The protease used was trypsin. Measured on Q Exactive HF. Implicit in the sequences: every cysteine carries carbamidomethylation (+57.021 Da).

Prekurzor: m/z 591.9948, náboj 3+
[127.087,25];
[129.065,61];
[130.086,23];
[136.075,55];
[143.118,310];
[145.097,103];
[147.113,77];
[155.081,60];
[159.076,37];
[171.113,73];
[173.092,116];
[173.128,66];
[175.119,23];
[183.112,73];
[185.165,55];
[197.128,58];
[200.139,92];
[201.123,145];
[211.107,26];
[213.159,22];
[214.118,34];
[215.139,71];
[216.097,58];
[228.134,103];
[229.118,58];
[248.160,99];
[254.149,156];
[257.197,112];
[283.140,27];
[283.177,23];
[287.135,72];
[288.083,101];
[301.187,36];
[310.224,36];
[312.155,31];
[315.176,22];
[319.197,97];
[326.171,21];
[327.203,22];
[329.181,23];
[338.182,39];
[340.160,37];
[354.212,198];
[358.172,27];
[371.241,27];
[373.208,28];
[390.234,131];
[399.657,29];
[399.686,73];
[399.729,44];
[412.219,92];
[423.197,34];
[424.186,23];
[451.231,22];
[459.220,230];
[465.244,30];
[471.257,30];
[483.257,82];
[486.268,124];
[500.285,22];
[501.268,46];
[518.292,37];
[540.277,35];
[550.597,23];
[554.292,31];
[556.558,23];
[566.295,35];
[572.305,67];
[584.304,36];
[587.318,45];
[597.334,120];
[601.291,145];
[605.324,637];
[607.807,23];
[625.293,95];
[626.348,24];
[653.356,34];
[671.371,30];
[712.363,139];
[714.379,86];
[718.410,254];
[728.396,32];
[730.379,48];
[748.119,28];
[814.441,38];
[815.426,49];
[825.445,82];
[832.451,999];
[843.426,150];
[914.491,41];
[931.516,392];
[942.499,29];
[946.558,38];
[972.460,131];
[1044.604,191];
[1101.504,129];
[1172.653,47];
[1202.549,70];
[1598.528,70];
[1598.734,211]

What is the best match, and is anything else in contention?
ATVTGATQLVNISQAATK
Certainty: 99%
Other candidates: none found

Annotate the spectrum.
129.065 (GA internal) | 130.086 (y1-NH3+) | 145.097 (a2+) | 147.113 (y1+) | 155.081 (b2-H2O+) | 159.076 (TG internal) | 173.092 (b2+) | 173.128 (TV-CO internal) | 183.112 (TV-H2O internal) | 185.165 (LV-CO internal) | 200.139 (NI-CO internal) | 201.123 (TV internal) | 213.159 (LV internal) | 214.118 (VN internal) | 216.097 (SQ internal) | 228.134 (NI internal) | 248.160 (y2+) | 254.149 (b3-H2O+) | 287.135 (SQA internal) | 301.187 (y3-H2O+) | 319.197 (y3+) | 327.203 (LVN internal) | 329.181 (ISQ internal) | 358.172 (GATQ internal) | 373.208 (b4+) | 390.234 (y4+) | 412.219 (b5-H2O+) | 483.257 (b6-H2O+) | 500.285 (y5-H2O+) | 501.268 (b6+) | 518.292 (y5+) | 584.304 (b7-H2O+) | 587.318 (y6-H2O+) | 605.324 (y6+) | 712.363 (b8-H2O+) | 718.410 (y7+) | 730.379 (b8+) | 814.441 (y8-H2O+) | 815.426 (y8-NH3+) | 825.445 (b9-H2O+) | 832.451 (y8+) | 914.491 (y9-NH3+) | 931.516 (y9+) | 1044.604 (y10+) | 1172.653 (y11+)

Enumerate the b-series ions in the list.
b2, b4, b6 and b8.